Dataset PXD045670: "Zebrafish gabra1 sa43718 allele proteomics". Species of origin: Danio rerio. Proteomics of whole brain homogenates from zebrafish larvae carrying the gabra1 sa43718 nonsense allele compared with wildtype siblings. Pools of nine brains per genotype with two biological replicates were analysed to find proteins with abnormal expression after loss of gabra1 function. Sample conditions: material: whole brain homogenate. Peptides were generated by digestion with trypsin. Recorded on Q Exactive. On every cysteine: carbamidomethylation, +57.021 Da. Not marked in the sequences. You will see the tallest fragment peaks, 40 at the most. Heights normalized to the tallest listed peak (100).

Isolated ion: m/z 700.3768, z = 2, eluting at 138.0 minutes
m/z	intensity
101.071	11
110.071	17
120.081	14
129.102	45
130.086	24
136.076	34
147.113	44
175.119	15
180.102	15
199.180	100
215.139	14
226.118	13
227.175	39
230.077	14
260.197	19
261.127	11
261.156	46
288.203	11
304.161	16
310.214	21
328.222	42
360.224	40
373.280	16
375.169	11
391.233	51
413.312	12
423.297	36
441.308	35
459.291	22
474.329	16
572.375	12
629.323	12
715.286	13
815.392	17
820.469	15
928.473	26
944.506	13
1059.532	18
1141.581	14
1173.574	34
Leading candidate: LLNDEDQLVVNK [0.99]
Formula: C60H102N16O22 | Precursor error: +2.6 ppm | Bonds covered: 8 of 11 | Measured neutral mass: 1398.739 Da | Order taken from the database: E5-Q7
Ion assignments: 101.071: Q immonium, 129.102: y1-H2O, 130.086: y1-NH3, 147.113: y1, 199.180: a2, 227.175: b2, 230.077: ND internal, 261.156: y2, 360.224: y3, 459.291: y4, 572.375: y5, 944.506: y8, 1059.532: y9, 1173.574: y10
Further peaks fit a co-eluting peptide: IM(+15.99)NVIGEPIDER [z=2] - 175.119: y1, 261.127: b2, 304.161: y2, 375.169: b3, 629.323: y5, 815.392: y7, 928.473: y8, 1141.581: y10